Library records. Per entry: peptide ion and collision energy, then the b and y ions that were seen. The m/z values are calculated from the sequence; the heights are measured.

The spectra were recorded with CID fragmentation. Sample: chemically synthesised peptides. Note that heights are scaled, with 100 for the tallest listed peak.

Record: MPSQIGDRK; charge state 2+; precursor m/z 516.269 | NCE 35
<peaks>
147.1128 ... 1 "y1"
229.1005 ... 7 "b2"
238.1348 ... 1 "y4++"
294.6768 ... 1 "y5++"
303.2139 ... 35 "y2"
316.1326 ... 5 "b3"
402.2221 ... 39 "y7++"
418.2408 ... 3 "y3"
443.2160 ... 9 "b8++"
444.1911 ... 11 "b4"
450.7485 ... 100 "y8++"
475.2623 ... 44 "y4"
557.2752 ... 10 "b5"
588.3464 ... 35 "y5"
614.2966 ... 1 "b6"
716.4050 ... 18 "y6"
729.3236 ... 28 "b7"
803.4370 ... 32 "y7"
885.4247 ... 5 "b8"
900.4897 ... 23 "y8"
</peaks>

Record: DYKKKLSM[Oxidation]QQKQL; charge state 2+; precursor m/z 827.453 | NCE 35
<peaks>
260.1605 ... 2 "y2"
279.0975 ... 1 "b2"
388.2554 ... 13 "y3"
407.1925 ... 5 "b3"
496.2657 ... 2 "y8++"
516.3140 ... 2 "y4"
535.2875 ... 11 "b4"
569.7999 ... 5 "b9++"
644.3726 ... 2 "y5"
663.3824 ... 14 "b5"
688.4081 ... 17 "y11++"
697.8766 ... 68 "b11++"
761.9059 ... 69 "b12++"
769.9398 ... 100 "y12++"
776.4665 ... 21 "b6"
791.4080 ... 21 "y6"
863.4985 ... 8 "b7"
878.4400 ... 21 "y7"
991.5241 ... 18 "y8"
1010.5339 ... 4 "b8"
1119.6190 ... 19 "y9"
1138.5925 ... 3 "b9"
1247.7140 ... 11 "y10"
1266.6511 ... 13 "b10"
1394.7461 ... 8 "b11"
</peaks>

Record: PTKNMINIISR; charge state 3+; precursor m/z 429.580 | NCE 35
<peaks>
175.1190 ... 4 "y1"
188.1212 ... 1 "y3++"
199.1077 ... 4 "b2"
221.1264 ... 1 "b4++"
244.6632 ... 3 "y4++"
262.1510 ... 26 "y2"
286.6467 ... 3 "b5++"
301.6847 ... 6 "y5++"
327.2027 ... 3 "b3"
343.1887 ... 34 "b6++"
358.2267 ... 3 "y6++"
375.2350 ... 95 "y3"
400.2102 ... 11 "b7++"
423.7469 ... 7 "y7++"
441.2456 ... 3 "b4"
456.7522 ... 16 "b8++"
480.7684 ... 1 "y8++"
488.3191 ... 45 "y4"
513.2943 ... 2 "b9++"
544.8159 ... 25 "y9++"
572.2861 ... 7 "b5"
595.3397 ... 42 "y10++"
602.3621 ... 100 "y5"
685.3702 ... 13 "b6"
715.4461 ... 3 "y6"
799.4131 ... 7 "b7"
846.4866 ... 1 "y7"
912.4971 ... 1 "b8"
960.5295 ... 3 "y8"
</peaks>

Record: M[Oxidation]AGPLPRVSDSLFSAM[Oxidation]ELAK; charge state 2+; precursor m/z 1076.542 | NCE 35
<peaks>
331.2340 ... 5 "y3"
373.1540 ... 2 "b4"
460.2766 ... 4 "y4"
486.2381 ... 7 "b5"
556.7864 ... 4 "y10++"
564.2793 ... 4 "b11++"
607.3120 ... 8 "y5"
614.2999 ... 4 "y11++"
657.8159 ... 3 "y12++"
678.3491 ... 4 "y6"
694.3556 ... 7 "b13++"
707.3502 ... 8 "y13++"
739.3920 ... 6 "b7"
765.3811 ... 18 "y7"
773.3901 ... 11 "b15++"
785.4007 ... 7 "y14++"
833.9271 ... 10 "y15++"
838.4604 ... 12 "b8"
890.4691 ... 11 "y16++"
911.4291 ... 27 "b17++"
912.4495 ... 14 "y8"
925.4924 ... 10 "b9"
938.9955 ... 5 "y17++"
967.5062 ... 20 "y18++"
967.9712 ... 20 "b18++"
1003.0248 ... 16 "y19++"
1003.4897 ... 38 "b19++"
1025.5336 ... 13 "y9"
1040.5193 ... 100 "b10"
1112.5657 ... 53 "y10"
1127.5514 ... 12 "b11"
1227.5925 ... 3 "y11"
1240.6354 ... 13 "b12"
1314.6246 ... 5 "y12"
1387.7039 ... 31 "b13"
1413.6930 ... 5 "y13"
1474.7358 ... 12 "b14"
1545.7729 ... 16 "b15"
1569.7941 ... 1 "y14"
1666.8469 ... 7 "y15"
1692.8083 ... 5 "b16"
1779.9309 ... 1 "y16"
1821.8510 ... 7 "b17"
1876.9838 ... 1 "y17"
1934.9351 ... 5 "b18"
</peaks>

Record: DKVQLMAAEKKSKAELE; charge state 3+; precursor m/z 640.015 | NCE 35
<peaks>
236.1317 ... 1 "b4++"
244.1292 ... 6 "b2"
261.1445 ... 5 "y2"
295.1632 ... 1 "y5++"
343.1976 ... 7 "b3"
358.1940 ... 1 "b6++"
390.1871 ... 1 "y3"
393.7126 ... 2 "b7++"
402.7267 ... 3 "y7++"
429.2311 ... 1 "b8++"
461.2242 ... 2 "y4"
466.7742 ... 12 "y8++"
471.2562 ... 2 "b4"
531.2955 ... 3 "y9++"
566.8140 ... 15 "y10++"
584.3402 ... 3 "b5"
589.3192 ... 4 "y5"
602.3326 ... 62 "y11++"
621.8474 ... 6 "b11++"
665.3634 ... 2 "b12++"
667.8528 ... 12 "y12++"
676.3512 ... 8 "y6"
715.3807 ... 11 "b6"
724.3949 ... 19 "y13++"
729.4109 ... 5 "b13++"
764.9294 ... 17 "b14++"
786.4178 ... 4 "b7"
788.4242 ... 54 "y14++"
804.4462 ... 11 "y7"
829.4507 ... 13 "b15++"
837.9584 ... 100 "y15++"
857.4550 ... 2 "b8"
885.9927 ... 7 "b16++"
932.5411 ... 3 "y8"
986.4976 ... 6 "b9"
1061.5837 ... 2 "y9"
1114.5925 ... 2 "b10"
1132.6208 ... 2 "y10"
1203.6580 ... 1 "y11"
1242.6875 ... 1 "b11"
1329.7195 ... 1 "b12"
1334.6985 ... 1 "y12"
1447.7825 ... 1 "y13"
</peaks>

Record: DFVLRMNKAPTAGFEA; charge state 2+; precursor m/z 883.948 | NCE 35
<peaks>
263.1026 ... 3 "b2"
362.1711 ... 6 "b3"
366.1660 ... 1 "y3"
423.1874 ... 2 "y4"
446.2322 ... 4 "y9++"
475.2551 ... 4 "b4"
494.2245 ... 6 "y5"
503.2536 ... 2 "y10++"
538.2895 ... 3 "b9++"
595.2722 ... 6 "y6"
631.3562 ... 18 "b5"
637.3397 ... 4 "b11++"
672.8583 ... 7 "b12++"
692.3250 ... 75 "y7"
701.3690 ... 5 "b13++"
703.3665 ... 7 "y13++"
762.3967 ... 16 "b6"
763.3621 ... 37 "y8"
774.9032 ... 23 "b14++"
826.4349 ... 93 "y15++"
839.4245 ... 58 "b15++"
876.4396 ... 15 "b7"
891.4570 ... 4 "y9"
1004.5346 ... 56 "b8"
1005.5000 ... 22 "y10"
1075.5717 ... 100 "b9"
1136.5405 ... 7 "y11"
1172.6245 ... 5 "b10"
1273.6721 ... 5 "b11"
1292.6416 ... 5 "y12"
1344.7092 ... 5 "b12"
1401.7307 ... 4 "b13"
1405.7256 ... 5 "y13"
1504.7941 ... 1 "y14"
1548.7992 ... 6 "b14"
</peaks>

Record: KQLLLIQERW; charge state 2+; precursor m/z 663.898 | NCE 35
<peaks>
205.0972 ... 3 "y1"
257.1608 ... 7 "b2"
355.2522 ... 10 "b6++"
361.1983 ... 17 "y2"
366.1954 ... 1 "y5++"
370.2449 ... 13 "b3"
419.2815 ... 1 "b7++"
422.7374 ... 1 "y6++"
479.2794 ... 1 "y7++"
483.3289 ... 20 "b4"
490.2408 ... 18 "y3"
535.8215 ... 1 "y8++"
561.8533 ... 58 "b9++"
596.4130 ... 31 "b5"
599.8508 ... 15 "y9++"
618.2994 ... 65 "y4"
709.4971 ... 26 "b6"
731.3835 ... 92 "y5"
837.5557 ... 7 "b7"
844.4676 ... 100 "y6"
957.5516 ... 75 "y7"
966.5983 ... 12 "b8"
1070.6357 ... 97 "y8"
1122.6993 ... 1 "b9"
1198.6942 ... 68 "y9"
</peaks>